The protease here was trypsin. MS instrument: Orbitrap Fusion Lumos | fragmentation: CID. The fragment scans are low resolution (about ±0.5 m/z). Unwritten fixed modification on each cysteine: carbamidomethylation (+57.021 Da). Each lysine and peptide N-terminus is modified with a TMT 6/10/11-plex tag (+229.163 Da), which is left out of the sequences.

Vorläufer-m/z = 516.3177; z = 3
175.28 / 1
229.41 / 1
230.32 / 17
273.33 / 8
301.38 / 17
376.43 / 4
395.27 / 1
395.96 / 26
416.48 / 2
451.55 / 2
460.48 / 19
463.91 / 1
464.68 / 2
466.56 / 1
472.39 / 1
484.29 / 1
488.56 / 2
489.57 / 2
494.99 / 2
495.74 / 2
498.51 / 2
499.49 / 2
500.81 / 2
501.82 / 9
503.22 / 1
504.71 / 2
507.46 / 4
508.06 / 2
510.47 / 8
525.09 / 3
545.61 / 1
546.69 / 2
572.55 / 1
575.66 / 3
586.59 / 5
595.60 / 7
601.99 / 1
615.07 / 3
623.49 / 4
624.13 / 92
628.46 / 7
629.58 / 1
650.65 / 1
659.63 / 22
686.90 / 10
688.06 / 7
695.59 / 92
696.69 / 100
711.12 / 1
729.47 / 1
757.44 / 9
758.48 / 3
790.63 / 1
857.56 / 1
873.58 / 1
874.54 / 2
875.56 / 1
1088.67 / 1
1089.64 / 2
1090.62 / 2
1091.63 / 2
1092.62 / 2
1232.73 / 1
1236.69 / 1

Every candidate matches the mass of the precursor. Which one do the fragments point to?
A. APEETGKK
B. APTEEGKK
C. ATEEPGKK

Candidate B: APTEEGKK.

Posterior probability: 0.99
Peak annotations:
273.33 → a1
301.38 → b1
376.43 → y1
395.96 → y3 2+
460.48 → y4 2+
499.49 → b3
510.47 → prec-H2O 3+
525.09 → y5 2+
575.66 → y6 2+
586.59 → b7 2+
615.07 → y7-H2O 2+
624.13 → y7 2+
628.46 → b4
629.58 → b4 13C
757.44 → b5
758.48 → b5 13C